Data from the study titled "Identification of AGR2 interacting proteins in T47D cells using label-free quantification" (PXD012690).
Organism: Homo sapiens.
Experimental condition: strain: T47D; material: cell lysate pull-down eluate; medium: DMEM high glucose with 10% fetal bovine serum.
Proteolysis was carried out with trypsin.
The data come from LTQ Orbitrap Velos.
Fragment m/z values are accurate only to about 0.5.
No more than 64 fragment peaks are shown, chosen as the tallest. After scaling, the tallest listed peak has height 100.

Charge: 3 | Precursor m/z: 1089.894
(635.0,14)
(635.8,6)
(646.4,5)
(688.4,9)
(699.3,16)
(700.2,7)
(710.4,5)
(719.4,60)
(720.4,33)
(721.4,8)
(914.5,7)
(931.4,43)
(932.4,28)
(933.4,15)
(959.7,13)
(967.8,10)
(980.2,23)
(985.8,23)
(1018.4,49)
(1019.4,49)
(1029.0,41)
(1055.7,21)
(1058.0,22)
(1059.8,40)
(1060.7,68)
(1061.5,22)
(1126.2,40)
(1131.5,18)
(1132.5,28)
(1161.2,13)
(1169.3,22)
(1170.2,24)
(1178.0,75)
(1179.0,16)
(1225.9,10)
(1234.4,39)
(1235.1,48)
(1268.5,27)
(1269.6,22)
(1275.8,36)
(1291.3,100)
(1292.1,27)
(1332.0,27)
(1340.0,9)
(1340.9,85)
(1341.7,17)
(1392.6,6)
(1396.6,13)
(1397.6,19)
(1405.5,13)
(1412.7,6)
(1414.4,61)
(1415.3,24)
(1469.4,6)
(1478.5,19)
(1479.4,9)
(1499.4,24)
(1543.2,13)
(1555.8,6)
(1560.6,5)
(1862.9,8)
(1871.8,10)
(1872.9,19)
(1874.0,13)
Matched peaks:
719.4,y6
931.4,y8 +PD
1018.4,y9 +S
1131.5,y10 +L
1268.5,y11 +H
635.0,y11 2+
1396.6,y12 +K
1178.0,y20 2+
1234.4,y21 2+ +L
1340.0,y23 2+ +VL
985.8,y25 3+ +QF
688.4,b6
914.5,b8 +LL
1871.8,b16
1169.3,b20 2+
720.4,y6 13C
932.4,y8 13C
1269.6,y11 13C
Candidate peptides:
* LAEQFVLLNLVYETTDKHLSPDGQYVPR plus a sodium ion in place of a proton (+21.982 Da), site not determined: 0.40
Precursor neutral mass: 3266.660 Da